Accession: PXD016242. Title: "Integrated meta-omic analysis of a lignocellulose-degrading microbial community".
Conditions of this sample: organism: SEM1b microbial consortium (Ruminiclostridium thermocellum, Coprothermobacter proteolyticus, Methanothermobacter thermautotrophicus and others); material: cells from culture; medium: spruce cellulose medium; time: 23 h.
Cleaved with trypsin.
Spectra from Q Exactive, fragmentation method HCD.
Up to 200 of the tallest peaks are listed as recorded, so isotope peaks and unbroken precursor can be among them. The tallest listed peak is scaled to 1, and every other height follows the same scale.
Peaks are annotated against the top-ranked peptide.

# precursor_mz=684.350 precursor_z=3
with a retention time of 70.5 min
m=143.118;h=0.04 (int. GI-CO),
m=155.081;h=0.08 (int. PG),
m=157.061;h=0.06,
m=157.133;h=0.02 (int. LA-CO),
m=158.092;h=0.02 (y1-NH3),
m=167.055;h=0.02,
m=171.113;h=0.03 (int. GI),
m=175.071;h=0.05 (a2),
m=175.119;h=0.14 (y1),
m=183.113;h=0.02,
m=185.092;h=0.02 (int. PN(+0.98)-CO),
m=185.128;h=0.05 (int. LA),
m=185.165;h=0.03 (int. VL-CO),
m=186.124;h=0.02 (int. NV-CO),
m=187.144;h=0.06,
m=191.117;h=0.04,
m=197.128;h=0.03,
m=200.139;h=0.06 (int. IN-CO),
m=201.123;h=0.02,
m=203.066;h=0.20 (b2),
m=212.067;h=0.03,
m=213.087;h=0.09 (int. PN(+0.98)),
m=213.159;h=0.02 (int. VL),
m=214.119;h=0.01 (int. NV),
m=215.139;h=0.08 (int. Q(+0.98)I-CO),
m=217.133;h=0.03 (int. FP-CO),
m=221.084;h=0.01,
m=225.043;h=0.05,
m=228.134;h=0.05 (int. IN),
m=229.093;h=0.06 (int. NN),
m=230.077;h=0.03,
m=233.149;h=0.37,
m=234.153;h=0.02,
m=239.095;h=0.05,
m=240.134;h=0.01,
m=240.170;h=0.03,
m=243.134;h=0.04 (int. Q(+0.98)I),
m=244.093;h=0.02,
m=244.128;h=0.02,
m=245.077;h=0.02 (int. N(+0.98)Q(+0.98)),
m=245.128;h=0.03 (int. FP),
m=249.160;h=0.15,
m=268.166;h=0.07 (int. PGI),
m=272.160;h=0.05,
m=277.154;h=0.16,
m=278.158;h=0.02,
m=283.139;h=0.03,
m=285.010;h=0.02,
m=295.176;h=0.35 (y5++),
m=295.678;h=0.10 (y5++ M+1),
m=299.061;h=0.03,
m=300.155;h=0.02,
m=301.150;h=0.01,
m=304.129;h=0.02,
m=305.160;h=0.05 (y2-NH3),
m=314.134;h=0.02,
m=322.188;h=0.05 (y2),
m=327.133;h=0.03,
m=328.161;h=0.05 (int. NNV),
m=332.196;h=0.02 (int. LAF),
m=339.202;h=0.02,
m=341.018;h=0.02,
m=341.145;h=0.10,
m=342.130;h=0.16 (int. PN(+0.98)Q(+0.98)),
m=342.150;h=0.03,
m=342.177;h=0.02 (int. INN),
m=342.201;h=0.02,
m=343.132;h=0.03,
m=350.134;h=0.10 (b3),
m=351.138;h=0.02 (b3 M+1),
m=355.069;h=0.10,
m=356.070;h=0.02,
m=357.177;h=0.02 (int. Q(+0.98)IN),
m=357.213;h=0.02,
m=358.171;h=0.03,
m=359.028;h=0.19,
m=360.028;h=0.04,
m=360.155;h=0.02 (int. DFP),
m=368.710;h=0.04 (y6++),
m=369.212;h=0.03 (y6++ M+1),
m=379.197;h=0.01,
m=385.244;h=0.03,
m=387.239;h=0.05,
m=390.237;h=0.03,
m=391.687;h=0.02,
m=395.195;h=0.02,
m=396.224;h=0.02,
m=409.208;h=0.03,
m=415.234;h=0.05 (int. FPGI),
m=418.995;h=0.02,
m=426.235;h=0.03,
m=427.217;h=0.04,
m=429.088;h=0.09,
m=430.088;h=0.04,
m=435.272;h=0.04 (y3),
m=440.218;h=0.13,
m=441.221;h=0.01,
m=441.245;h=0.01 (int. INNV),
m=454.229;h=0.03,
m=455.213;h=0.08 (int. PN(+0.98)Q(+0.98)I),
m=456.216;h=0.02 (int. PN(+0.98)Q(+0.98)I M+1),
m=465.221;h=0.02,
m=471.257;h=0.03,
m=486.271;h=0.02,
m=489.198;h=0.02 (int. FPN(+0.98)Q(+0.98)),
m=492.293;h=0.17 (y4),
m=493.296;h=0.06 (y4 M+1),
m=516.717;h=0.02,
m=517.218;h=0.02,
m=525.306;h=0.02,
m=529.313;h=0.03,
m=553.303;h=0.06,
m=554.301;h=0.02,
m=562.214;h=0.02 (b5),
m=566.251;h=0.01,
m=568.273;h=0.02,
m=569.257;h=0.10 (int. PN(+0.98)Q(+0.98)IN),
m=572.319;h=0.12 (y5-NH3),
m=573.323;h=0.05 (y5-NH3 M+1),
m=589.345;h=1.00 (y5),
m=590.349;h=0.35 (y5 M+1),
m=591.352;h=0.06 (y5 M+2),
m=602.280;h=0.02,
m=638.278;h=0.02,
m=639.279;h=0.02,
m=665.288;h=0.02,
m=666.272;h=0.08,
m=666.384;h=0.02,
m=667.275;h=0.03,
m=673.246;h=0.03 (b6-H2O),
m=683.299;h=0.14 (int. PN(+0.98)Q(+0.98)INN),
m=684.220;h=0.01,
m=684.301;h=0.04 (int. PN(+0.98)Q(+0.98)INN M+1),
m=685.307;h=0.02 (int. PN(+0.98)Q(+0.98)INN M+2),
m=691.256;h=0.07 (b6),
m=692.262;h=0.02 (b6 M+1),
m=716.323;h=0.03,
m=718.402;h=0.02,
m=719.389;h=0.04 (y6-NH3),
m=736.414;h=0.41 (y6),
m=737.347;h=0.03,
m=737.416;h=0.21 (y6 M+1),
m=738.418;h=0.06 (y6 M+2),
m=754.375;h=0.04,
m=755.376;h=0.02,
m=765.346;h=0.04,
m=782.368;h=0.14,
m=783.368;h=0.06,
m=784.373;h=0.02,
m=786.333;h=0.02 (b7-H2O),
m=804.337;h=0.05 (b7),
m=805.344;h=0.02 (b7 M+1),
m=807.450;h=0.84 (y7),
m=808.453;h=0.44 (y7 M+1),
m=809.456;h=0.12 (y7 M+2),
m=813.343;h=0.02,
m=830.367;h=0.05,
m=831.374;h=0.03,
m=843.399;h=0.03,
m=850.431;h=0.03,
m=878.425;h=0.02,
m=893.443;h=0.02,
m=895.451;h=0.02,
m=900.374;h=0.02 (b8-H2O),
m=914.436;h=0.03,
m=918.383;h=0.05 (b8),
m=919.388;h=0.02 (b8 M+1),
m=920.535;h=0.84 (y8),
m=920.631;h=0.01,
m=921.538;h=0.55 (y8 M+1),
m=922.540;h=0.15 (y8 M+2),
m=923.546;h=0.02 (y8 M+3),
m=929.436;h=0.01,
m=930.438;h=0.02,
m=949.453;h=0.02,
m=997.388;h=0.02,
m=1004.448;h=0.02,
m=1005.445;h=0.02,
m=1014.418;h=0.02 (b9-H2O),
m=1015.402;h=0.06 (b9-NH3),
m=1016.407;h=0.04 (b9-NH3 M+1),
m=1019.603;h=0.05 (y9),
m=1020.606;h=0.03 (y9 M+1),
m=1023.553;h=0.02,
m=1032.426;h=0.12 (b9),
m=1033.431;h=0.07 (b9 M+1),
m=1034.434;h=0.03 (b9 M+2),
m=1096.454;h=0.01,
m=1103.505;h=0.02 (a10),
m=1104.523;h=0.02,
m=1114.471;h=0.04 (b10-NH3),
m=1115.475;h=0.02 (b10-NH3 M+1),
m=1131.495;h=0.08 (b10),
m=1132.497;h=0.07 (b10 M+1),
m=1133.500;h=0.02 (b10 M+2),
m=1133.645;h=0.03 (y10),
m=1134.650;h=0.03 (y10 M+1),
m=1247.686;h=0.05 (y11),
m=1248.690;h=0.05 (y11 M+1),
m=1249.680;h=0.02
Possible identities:
  SDFPN(+0.98)Q(+0.98)INNVLAFPGIFR | 0.98
Calculated mass: 2050.0160 Da
Share of listed intensity explained: 70%
Cleavages seen: 15 of 17
Neutral mass: 2050.028 Da
Order not shown by the fragments: S1-D2, P4-N5